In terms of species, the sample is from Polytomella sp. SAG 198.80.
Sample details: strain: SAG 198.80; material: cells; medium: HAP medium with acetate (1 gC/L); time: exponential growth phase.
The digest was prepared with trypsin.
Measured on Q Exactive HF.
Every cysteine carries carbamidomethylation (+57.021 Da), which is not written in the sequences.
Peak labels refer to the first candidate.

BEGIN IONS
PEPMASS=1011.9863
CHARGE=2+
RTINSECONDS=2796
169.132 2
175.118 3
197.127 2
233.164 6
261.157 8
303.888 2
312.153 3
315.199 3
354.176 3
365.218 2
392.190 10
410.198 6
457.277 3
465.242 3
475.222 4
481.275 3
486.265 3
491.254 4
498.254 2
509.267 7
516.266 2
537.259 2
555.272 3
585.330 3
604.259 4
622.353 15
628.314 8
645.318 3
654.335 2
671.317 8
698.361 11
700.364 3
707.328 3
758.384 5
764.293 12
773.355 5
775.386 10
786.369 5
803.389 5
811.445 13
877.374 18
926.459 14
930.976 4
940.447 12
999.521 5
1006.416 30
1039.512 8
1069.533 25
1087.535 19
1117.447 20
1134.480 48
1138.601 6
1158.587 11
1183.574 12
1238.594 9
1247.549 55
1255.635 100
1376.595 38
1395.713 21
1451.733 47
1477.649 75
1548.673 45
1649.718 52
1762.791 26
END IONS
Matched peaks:
- 175.118: y1 +R
- 475.222: y4 +NAD
- 604.259: y5 +E
- 764.293: y6 +C
- 877.374: y7 +L
- 1006.416: y8 +E
- 1134.480: y9 +Q
- 1247.549: y10 +I
- 1376.595: y11 +E
- 1477.649: y12 +T
- 1548.673: y13 +A
- 1649.718: y14 +T
- 1762.791: y15 +L
- 261.157: b2 +FI
- 1117.447: y9-NH3
- 457.277: b4-H2O
- 233.164: a2
Putative IDs:
* FILTATEIQELCENADR, probability 99%
Modified residues: only the fixed ones
Formula: C86H139N23O31S
Calculated mass: 2021.9728 Da
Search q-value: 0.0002
From protein: Serine/threonine-protein phosphatase (PPAR00522_LOCUS13700, A0A7S0V3D6)
Protein positions: 571-587
Residues the ladder does not order: F1-I2, N14-D16